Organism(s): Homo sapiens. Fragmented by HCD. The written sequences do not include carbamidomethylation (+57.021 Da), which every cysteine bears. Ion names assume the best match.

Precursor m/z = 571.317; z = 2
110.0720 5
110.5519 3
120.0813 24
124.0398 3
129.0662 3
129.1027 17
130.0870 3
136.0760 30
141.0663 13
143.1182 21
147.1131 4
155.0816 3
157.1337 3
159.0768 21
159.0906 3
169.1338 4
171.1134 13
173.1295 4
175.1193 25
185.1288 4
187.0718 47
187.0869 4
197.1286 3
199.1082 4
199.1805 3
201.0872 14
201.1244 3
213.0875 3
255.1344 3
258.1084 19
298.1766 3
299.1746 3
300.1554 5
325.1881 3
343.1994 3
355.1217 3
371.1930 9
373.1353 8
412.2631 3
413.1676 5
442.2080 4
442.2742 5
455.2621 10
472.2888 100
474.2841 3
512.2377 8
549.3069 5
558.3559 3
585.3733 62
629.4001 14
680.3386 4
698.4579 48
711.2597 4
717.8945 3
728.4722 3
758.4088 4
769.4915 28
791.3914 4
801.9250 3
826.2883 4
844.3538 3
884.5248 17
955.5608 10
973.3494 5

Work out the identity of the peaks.
m/z 472.2888: y4
m/z 585.3733: y5
m/z 698.4579: y6
m/z 187.0718: b2
m/z 769.4915: y7
m/z 175.1193: y1
m/z 159.0768: a2
m/z 258.1084: b3
m/z 884.5248: y8
m/z 201.0872: internal-EA
m/z 955.5608: y9
m/z 455.2621: y4-NH3
m/z 371.1930: internal-ADAL
m/z 373.1353: b4
m/z 300.1554: internal-DAL
m/z 185.1288: internal-AL
m/z 173.1295: internal-SL-CO
m/z 157.1337: internal-AL-CO
m/z 298.1766: internal-LPS
m/z 201.1244: internal-SL
m/z 355.1217: b4-H2O

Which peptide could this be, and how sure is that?
GEADALLPSLR [0.99]